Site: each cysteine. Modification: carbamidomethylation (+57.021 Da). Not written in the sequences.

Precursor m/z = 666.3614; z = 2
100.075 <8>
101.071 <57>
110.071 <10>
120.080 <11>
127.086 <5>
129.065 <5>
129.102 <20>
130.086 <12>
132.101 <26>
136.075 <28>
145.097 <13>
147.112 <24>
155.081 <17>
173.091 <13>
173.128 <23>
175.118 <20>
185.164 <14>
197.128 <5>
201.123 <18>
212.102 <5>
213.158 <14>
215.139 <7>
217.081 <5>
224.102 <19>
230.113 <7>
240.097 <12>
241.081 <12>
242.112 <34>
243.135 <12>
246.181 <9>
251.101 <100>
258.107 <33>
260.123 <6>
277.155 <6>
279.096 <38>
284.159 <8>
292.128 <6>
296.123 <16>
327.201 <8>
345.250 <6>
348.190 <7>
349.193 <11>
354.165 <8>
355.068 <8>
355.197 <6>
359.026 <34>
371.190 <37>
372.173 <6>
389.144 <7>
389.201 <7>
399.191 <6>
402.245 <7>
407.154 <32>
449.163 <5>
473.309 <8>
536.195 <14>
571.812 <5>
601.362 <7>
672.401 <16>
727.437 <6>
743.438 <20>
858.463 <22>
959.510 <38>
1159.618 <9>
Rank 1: ATSLTDAAQQVVK
Estimated confidence: 99%
Chemical formula: C56H98N16O21 | Bond coverage: 11 of 12 | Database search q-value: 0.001 | Peptide ends: one end was not made by the enzyme | Stretches of unproven order: A1-T2
Marked peaks:
Q immonium	101.071
y1-H2O	129.102
y1-NH3	130.086
a2	145.097
y1	147.112
b2-H2O	155.081
b2	173.091
b3-H2O	242.112
y2	246.181
DAA internal	258.107
b3	260.123
QVV internal	327.201
y3	345.250
b4-H2O	355.197
y4	473.309
y5	601.362
y6	672.401
y7	743.438
y8	858.463
y9	959.510
y11	1159.618

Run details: Proteins were subjected to digestion with trypsin. The mass spectrometer was Q Exactive HF-X.